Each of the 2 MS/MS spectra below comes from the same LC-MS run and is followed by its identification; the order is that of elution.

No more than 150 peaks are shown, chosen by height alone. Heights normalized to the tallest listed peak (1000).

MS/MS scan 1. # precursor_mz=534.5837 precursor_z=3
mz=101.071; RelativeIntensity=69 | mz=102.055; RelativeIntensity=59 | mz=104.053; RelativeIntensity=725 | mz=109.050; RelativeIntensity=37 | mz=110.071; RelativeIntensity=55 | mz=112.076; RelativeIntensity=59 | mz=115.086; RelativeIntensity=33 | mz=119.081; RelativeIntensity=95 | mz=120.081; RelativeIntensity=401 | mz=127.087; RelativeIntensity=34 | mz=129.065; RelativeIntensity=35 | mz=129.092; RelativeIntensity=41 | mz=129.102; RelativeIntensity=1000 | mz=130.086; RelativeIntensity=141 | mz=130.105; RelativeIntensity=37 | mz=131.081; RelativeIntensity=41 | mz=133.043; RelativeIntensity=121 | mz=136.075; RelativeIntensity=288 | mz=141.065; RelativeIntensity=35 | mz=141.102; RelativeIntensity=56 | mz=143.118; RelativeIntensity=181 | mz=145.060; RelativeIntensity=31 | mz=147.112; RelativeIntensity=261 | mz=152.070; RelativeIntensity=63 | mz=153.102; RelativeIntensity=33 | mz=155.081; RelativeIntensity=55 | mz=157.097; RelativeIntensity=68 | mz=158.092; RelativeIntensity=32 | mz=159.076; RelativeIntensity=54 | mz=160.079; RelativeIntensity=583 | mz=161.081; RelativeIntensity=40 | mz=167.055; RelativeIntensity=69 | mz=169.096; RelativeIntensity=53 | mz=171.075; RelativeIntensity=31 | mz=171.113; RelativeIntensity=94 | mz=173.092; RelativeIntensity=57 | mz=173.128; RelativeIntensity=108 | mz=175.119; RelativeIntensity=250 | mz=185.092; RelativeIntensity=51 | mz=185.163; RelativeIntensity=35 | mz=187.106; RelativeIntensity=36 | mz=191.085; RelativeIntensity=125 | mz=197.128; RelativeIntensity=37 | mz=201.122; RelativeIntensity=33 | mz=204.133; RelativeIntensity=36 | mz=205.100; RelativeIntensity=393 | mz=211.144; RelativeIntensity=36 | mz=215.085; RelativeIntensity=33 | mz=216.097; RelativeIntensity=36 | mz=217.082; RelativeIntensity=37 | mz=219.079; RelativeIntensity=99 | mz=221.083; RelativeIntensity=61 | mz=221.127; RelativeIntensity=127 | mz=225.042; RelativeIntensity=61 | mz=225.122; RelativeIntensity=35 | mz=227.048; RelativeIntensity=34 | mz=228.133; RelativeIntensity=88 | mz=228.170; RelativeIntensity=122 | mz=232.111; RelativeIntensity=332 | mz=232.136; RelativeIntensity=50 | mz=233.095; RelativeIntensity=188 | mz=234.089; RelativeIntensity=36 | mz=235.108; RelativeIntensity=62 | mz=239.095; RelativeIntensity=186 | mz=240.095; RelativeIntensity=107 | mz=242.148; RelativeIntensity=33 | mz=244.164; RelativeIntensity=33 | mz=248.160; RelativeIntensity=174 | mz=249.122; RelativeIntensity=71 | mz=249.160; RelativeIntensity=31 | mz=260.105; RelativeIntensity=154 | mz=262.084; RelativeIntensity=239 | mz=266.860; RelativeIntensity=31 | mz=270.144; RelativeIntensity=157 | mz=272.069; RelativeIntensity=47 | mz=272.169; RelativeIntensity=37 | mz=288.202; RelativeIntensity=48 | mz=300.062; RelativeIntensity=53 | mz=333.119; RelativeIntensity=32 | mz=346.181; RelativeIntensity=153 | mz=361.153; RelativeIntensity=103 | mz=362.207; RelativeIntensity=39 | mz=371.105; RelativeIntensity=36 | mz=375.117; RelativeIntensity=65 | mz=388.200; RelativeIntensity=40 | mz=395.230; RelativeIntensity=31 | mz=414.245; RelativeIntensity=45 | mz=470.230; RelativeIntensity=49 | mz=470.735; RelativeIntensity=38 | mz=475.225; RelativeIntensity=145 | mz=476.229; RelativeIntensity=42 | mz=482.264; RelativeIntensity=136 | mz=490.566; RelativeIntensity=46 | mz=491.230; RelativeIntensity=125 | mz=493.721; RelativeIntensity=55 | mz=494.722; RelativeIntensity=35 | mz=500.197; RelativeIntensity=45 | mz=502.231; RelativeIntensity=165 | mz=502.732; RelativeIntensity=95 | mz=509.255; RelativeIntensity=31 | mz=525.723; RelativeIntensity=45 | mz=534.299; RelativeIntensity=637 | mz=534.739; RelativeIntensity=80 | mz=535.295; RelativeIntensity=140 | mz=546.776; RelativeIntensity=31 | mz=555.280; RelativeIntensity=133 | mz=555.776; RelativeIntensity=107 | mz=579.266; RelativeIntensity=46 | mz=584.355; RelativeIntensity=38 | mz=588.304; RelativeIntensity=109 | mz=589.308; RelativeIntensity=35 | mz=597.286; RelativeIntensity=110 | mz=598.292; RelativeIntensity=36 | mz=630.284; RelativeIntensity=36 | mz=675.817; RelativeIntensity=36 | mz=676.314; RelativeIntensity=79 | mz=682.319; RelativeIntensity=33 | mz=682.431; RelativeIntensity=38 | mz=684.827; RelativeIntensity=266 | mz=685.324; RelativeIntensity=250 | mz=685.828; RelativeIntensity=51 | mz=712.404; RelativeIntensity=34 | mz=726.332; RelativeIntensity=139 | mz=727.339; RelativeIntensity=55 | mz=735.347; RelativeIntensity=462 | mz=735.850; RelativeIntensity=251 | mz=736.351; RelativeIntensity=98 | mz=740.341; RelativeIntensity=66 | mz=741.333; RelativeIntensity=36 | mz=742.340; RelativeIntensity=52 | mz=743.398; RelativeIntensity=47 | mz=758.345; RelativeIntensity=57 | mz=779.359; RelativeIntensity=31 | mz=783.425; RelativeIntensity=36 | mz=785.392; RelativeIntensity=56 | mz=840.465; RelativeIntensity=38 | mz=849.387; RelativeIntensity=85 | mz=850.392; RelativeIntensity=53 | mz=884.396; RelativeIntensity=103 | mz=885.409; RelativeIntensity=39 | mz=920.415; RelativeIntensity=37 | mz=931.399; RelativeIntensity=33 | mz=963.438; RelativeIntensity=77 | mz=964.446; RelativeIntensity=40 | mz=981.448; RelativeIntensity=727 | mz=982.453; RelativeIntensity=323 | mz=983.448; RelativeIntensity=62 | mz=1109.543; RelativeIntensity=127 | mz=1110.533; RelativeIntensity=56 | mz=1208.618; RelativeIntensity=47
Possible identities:
* MTC(cam)VKPSAEDSFTK selected as M+1 (secure)
Monoisotopic mass: 1599.7273 Da | Stretches of unproven order: S7-A8
Annotated peaks: 129.102: y1-H2O, 981.448: y9, 104.053: imm M, 735.347: y13^2+, 120.081: imm F, 205.100: a2, 982.453: y9 isotope, 684.827: y12^2+, 147.112: y1, 735.850: y13^2+ isotope, 685.324: y12^2+ isotope, 233.095: b2, 248.160: y2, 130.086: y1-NH3, 726.332: y6, 482.264: y4, 555.280: y10^2+, 1109.543: y10, 491.230: y9^2+, 133.043: imm C(cam), 597.286: y5, 884.396: y8, 361.153: int(TC(cam)V), 736.351: y13^2+ 2nd isotope, 676.314: y12-NH3^2+, 963.438: y9-H2O, 375.117: b3-H2O, 983.448: y9 2nd isotope, 102.055: imm E, 493.721: b9-H2O^2+, 727.339: y6 isotope, 685.828: y12^2+ 2nd isotope, 1208.618: y11, 490.566: y13^3+, 500.197: int(PSAED), 388.200: int(C(cam)VK), 964.446: y9-H2O isotope, 130.105: y1-H2O isotope, 598.292: y5 isotope, 675.817: y12-H2O^2+, 215.085: b2-H2O, 395.230: y3, 779.359: y7-H2O

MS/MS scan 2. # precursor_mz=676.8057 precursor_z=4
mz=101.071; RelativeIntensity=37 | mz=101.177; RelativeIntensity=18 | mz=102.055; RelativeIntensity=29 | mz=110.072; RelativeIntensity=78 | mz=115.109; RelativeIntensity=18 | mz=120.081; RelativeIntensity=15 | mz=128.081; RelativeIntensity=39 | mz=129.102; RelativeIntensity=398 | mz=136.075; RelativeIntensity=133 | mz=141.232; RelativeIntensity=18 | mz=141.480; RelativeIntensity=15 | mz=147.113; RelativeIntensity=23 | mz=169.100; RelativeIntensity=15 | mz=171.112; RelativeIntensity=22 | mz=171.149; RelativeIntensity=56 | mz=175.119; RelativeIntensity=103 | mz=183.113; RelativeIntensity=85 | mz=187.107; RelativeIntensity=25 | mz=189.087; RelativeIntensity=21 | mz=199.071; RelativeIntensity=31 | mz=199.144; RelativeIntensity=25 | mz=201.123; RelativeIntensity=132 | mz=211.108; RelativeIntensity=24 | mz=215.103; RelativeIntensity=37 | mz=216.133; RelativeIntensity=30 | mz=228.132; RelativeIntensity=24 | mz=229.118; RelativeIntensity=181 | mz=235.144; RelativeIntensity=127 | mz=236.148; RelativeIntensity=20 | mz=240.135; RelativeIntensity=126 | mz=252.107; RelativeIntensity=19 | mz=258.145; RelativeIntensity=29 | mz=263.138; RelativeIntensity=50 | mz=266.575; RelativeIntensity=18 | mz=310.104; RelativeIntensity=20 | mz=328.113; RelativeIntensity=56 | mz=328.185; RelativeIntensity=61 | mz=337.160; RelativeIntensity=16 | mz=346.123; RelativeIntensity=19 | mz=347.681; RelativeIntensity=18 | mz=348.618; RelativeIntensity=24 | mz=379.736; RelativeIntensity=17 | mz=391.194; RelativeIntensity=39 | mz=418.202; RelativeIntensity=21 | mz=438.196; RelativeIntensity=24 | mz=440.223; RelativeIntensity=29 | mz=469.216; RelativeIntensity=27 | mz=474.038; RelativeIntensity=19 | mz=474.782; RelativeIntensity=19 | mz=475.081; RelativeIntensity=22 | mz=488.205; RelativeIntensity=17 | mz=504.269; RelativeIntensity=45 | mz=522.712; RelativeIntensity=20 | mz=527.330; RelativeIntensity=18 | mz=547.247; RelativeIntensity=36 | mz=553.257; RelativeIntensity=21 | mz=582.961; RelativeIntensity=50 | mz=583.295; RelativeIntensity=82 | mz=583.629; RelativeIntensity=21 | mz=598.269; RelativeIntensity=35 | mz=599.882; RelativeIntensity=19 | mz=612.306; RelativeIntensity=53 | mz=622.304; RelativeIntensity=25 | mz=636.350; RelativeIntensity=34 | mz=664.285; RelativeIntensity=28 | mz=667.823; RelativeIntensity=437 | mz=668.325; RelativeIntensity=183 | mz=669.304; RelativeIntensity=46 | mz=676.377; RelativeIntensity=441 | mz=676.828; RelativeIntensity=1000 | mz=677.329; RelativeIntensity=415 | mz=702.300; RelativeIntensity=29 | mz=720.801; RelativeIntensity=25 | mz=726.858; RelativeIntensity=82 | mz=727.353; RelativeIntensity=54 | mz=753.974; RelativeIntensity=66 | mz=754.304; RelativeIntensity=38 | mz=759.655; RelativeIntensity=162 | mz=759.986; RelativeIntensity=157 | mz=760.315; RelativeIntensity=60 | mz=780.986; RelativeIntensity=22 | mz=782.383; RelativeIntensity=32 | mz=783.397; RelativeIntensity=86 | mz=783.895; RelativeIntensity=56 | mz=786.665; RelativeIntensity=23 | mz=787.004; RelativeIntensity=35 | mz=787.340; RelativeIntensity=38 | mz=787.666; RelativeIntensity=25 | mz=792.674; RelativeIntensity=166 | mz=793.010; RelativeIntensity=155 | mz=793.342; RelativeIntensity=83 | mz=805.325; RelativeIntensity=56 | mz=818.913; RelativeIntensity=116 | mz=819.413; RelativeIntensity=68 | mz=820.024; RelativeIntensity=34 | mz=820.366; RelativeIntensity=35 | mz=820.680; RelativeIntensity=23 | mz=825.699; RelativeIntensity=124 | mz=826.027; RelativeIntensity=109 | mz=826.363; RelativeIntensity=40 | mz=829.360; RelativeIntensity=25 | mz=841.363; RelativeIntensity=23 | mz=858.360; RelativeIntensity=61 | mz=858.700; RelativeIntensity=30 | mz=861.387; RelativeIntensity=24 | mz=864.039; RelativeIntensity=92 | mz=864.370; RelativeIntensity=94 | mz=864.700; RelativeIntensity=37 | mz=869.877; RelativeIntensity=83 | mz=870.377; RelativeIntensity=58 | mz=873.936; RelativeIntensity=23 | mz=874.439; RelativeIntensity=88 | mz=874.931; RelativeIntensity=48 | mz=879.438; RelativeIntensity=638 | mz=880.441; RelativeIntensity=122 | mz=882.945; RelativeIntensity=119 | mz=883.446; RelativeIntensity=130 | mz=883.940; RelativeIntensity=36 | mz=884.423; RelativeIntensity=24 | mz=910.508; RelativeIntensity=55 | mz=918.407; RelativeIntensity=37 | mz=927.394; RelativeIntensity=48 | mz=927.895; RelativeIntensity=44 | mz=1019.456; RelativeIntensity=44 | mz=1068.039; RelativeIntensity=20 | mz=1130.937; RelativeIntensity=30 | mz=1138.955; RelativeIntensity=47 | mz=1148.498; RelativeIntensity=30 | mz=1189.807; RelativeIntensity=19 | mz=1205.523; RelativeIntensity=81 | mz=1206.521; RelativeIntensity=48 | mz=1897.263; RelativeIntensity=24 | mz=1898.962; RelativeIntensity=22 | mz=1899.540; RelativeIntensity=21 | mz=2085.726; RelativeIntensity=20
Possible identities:
* LDVVGDNHDGPQNHGETLEEENER selected as M+1 (secure)
Monoisotopic mass: 2702.1804 Da | Stretches of unproven order: G5-D6, P11-H14, N22-E23
Annotated peaks: 229.118: b2, 792.674: y21^3+, 759.655: y20^3+, 759.986: y20^3+ isotope, 793.010: y21^3+ isotope, 201.123: a2, 825.699: y22^3+, 826.027: y22^3+ isotope, 175.119: y1, 864.370: y23^3+ isotope, 864.039: y23^3+, 793.342: y21^3+ 2nd isotope, 869.877: y15^2+, 1205.523: y10, 110.072: imm H, 328.185: b3, 760.315: y20^3+ 2nd isotope, 870.377: y15^2+ isotope, 805.325: y6, 1206.521: y10 isotope, 927.394: y16^2+, 1138.955: y20^2+, 1019.456: y8, 927.895: y16^2+ isotope, 826.363: y22^3+ 2nd isotope, 918.407: y7, 864.700: y23^3+ 2nd isotope, 101.071: imm Q, 547.247: y4, 1148.498: y9, 102.055: imm E, 702.300: y18^3+, 664.285: y17^3+, 211.108: b2-H2O, 861.387: y15-NH3^2+, 841.363: y14^2+, 418.202: y3

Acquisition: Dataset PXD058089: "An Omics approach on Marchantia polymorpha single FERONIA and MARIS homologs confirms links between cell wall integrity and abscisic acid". Species of origin: Marchantia polymorpha. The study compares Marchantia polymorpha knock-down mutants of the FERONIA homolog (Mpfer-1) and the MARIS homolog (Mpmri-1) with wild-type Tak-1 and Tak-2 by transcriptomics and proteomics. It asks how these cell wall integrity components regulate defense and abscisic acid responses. The peptides come from proteins digested with trypsin. The peptide ions were fragmented by HCD; the mass spectrometer was Q Exactive Plus.